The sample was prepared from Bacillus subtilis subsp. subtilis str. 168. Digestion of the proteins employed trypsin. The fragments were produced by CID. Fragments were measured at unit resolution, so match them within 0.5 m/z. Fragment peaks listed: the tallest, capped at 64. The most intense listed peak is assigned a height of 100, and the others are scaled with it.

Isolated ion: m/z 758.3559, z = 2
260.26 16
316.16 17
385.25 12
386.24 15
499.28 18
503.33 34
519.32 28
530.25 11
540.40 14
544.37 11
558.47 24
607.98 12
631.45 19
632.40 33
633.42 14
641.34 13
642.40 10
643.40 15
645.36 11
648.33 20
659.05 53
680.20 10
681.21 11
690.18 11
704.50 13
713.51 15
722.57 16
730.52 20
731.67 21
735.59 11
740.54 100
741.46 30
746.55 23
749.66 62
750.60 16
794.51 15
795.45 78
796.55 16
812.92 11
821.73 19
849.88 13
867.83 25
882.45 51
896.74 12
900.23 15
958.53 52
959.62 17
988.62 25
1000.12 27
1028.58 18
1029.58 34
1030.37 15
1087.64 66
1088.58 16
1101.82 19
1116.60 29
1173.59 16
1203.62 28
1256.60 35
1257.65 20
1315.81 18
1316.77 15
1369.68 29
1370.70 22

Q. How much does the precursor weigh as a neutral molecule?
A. The value is 1514.697 Da, the product of (m/z − 1.00728) and 2.

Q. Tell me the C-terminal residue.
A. Lysine, written K.

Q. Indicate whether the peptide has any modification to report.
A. Modified: yes (carbamidomethylation on C9).

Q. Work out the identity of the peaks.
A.
503.33 → y4
632.40 → y5
795.45 → y6
958.53 → y7
1087.64 → y8
544.37 → y8^2
1315.81 → y10
316.16 → b3
558.47 → b5
1173.59 → b9
1369.68 → b11
540.40 → b5-18
749.66 → p-18^2
633.42 → y5 iso1
796.55 → y6 iso1
959.62 → y7 iso1
1088.58 → y8 iso1
1316.77 → y10 iso1
1370.70 → b11 iso1

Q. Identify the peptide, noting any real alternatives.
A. SIDIEYYEC[+57.0215]PVK
Estimated probability: 0.99